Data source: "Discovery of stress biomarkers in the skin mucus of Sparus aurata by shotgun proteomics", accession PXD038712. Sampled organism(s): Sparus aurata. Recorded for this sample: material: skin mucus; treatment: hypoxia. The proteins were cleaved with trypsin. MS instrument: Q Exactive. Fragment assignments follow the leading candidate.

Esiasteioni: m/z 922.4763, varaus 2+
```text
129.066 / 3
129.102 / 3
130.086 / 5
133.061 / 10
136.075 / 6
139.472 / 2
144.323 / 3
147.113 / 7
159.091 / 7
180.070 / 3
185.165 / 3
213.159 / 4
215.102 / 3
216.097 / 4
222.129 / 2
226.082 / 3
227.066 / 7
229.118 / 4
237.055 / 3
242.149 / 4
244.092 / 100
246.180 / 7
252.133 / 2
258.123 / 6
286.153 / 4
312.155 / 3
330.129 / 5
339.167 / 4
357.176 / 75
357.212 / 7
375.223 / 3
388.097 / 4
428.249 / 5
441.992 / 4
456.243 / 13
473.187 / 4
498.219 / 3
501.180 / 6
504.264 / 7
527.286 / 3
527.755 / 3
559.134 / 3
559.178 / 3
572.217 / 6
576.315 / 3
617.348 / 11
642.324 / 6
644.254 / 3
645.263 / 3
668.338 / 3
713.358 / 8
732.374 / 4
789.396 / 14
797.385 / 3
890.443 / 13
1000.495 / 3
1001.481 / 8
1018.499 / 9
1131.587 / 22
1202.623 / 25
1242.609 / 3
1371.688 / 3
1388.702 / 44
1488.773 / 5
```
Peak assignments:
147.113  y1 +K
246.180  y2 +V
375.223  y3 +E
504.264  y4 +E
617.348  y5 +L
732.374  y6 +D
789.396  y7 +G
890.443  y8 +T
1018.499  y9 +Q
1131.587  y10 +L
1202.623  y11 +A
1388.702  y12 +W
244.092  b2 +DQ
357.176  b3 +L
456.243  b4 +V
642.324  b5 +W
713.358  b6 +A
129.102  y1-H2O
130.086  y1-NH3
357.212  y3-H2O
1000.495  y9-H2O
1001.481  y9-NH3
226.082  b2-H2O
227.066  b2-NH3
339.167  b3-H2O
216.097  a2
428.249  a4
185.165  internal LV-CO
213.159  internal LV
229.118  internal DL
242.149  internal QL
258.123  internal WA
286.153  internal VW
159.091  imm(W)
Proposed sequence: DQLVWALQTGDLEEVK
Confidence: confident, 99%
Modifications: none | Elemental formula: C82H130N20O28 | Theoretical neutral mass: 1842.9363 Da | Share of listed intensity explained: 80% | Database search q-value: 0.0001